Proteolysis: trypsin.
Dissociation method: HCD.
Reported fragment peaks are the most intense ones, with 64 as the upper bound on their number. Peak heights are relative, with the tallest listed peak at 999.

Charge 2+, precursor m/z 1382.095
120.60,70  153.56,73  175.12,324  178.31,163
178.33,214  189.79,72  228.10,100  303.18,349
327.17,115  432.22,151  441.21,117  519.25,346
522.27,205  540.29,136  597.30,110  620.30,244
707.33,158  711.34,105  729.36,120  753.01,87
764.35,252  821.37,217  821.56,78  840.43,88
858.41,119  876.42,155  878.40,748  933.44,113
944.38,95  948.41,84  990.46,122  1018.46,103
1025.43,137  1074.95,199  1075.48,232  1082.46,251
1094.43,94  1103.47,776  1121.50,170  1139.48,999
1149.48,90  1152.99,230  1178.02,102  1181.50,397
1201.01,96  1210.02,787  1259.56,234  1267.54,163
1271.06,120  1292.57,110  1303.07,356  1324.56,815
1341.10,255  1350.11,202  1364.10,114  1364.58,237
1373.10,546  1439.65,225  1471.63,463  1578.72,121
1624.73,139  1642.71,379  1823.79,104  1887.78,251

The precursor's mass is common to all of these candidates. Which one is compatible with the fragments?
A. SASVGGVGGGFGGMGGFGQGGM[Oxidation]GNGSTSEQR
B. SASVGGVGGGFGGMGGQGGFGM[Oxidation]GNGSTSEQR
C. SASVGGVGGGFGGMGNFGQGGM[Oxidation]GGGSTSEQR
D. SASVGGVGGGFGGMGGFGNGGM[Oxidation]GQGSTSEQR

Option C: SASVGGVGGGFGGMGNFGQGGM[Oxidation]GGGSTSEQR. b and y ions with a match: 28 for A, 26 for B, 33 for C and 24 for D.

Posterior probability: 99%
Ions assigned:
y1 175.12
b3-H2O 228.10
y2 303.18
b4-H2O 327.17
y3 432.22
b6-H2O 441.21
y4 519.25
b7-H2O 540.29
b8-H2O 597.30
y5 620.30
y6 707.33
b10-H2O 711.34
b10 729.36
y7 764.35
y8 821.37
b11-H2O 858.41
b11 876.42
y9 878.40
b12 933.44
y20(2+) 944.38
b13 990.46
y11-CH4SO 1018.46
y10 1025.43
y23(2+) 1074.95
y12-CH4SO 1075.48
y11 1082.46
y24(2+) 1103.47
b14 1121.50
y12 1139.48
y25(2+) 1152.99
y27-CH4SO(2+) 1178.02
y26(2+) 1181.50
y27-H2O(2+) 1201.01
y27(2+) 1210.02
y28(2+) 1259.56
y13 1267.54
y29-CH4SO(2+) 1271.06
b16 1292.57
y29(2+) 1303.07
y14 1324.56
parent-CH4SO(2+) 1350.11
parent-H2O(2+) 1373.10
b17 1439.65
y15 1471.63
b19 1624.73
y17 1642.71
y20-CH4SO 1823.79
y20 1887.78